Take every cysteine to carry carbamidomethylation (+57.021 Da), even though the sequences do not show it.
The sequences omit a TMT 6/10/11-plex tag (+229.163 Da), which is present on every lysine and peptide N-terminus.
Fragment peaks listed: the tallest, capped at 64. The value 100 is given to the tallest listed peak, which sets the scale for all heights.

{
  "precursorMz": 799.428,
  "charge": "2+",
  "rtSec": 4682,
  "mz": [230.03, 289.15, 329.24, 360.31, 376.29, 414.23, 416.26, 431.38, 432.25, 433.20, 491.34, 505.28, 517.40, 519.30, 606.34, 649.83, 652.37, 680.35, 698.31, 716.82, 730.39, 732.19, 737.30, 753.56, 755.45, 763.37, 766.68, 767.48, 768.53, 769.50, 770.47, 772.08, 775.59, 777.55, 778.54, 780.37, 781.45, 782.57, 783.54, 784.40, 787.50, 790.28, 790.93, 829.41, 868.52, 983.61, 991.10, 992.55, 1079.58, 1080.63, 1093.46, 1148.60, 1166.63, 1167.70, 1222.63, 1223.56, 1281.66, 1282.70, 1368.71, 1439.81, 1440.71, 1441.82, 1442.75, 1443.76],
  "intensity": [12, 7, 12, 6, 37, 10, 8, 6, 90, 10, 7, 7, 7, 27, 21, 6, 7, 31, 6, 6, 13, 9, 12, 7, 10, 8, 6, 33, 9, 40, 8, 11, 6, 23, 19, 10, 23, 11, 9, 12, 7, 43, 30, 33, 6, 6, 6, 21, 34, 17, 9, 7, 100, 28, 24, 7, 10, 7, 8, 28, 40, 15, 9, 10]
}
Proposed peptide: SDSPNVYTEK [99%]
Modified residues: only the fixed ones | Theoretical neutral mass: 1596.8401 Da | Explained intensity: 56% | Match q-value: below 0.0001 | Observed mass: 1596.841 Da | Stretches of unproven order: P4-N5
What each peak is: 376.29 is y1, 505.28 is y2, 606.34 is y3, 769.50 is y4, 868.52 is y5, 1079.58 is y7, 1166.63 is y8, 1281.66 is y9, 432.25 is b2, 519.30 is b3, 730.39 is b5, 829.41 is b6, 992.55 is b7, 1093.46 is b8, 1222.63 is b9, 1148.60 is y8-H2O, 414.23 is b2-H2O, 289.15 is a1, 491.34 is a3, 790.28 is precursor-H2O^2+, 433.20 is b2 M+1, 770.47 is y4 M+1, 1080.63 is y7 M+1, 1167.70 is y8 M+1, 1223.56 is b9 M+1, 1282.70 is y9 M+1

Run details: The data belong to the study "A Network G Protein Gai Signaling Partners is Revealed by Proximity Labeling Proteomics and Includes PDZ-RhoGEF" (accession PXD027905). The specimen is from Homo sapiens. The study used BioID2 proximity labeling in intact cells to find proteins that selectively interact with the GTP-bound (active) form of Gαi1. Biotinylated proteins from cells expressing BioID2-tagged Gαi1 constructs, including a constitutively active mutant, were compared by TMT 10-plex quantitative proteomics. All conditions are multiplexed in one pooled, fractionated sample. For digestion, trypsin was used. The fragmentation method was CID, and the measurements were made on Orbitrap Fusion. Expect fragment mass errors of up to 0.5 m/z.